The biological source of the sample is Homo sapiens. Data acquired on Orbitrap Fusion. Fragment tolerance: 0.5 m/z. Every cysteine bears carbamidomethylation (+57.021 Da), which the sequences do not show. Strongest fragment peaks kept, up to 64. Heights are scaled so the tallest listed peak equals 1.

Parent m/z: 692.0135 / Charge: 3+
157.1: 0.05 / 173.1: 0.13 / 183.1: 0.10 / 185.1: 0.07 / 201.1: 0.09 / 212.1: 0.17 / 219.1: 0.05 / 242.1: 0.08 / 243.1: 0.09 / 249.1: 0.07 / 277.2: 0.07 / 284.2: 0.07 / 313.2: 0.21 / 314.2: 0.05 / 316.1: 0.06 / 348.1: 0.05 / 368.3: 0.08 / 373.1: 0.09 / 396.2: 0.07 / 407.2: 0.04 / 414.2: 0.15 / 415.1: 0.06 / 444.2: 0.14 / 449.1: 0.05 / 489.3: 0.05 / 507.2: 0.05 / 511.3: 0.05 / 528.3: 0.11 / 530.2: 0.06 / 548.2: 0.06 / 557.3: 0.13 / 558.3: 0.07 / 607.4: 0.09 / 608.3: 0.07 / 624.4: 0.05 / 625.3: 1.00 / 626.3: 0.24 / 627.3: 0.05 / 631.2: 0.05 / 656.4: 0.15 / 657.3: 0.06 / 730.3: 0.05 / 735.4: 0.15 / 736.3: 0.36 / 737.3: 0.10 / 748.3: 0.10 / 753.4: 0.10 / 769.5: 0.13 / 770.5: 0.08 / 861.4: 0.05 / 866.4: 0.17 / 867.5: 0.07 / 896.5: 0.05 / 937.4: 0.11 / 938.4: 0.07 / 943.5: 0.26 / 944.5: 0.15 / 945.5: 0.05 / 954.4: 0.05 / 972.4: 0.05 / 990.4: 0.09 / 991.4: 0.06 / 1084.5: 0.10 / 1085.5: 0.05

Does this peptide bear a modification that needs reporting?
Yes. Reportable: a heavy SILAC label on K19.

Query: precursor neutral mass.
The value is 2073.019 Da, the product of (m/z − 1.00728) and 3.

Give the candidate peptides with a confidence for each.
1. VTTMDAELEFAIQPNTTGK[+8.0142], confident

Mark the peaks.
y2 +GK[+8.0142] (212.1), y3 +T (313.2), y3^2 (157.1), y4 +T (414.2), y5 +N (528.3), y6 +P (625.3), y7 +Q (753.4), y8 +I (866.4), y10 +FA (1084.5), b2 +VT (201.1), b5 +TMD (548.2), b7 +AE (748.3), b8 +L (861.4), b9 +E (990.4), y4-H2O (396.2), y5-NH3 (511.3), y7-H2O (735.4), y7-NH3 (736.3), b2-H2O (183.1), b3-H2O (284.2), b5-H2O (530.2), b7-H2O (730.3), b9-H2O (972.4), a2 (173.1), y11^2 or y6-H2O (607.4), y9 or y17^2 (937.4), y6 13C (626.3), y7-NH3 13C (737.3), y8 13C (867.5), b9 13C (991.4), y10 13C (1085.5)

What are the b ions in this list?
b2, b5, b7, b8 and b9.

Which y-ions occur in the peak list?
y2, y3, y4, y5, y6, y7, y8 and y10.

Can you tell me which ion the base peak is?
Ion: y6. m/z: 625.3. Corresponds to the last 6 residues (PNTTGK), charge 1+.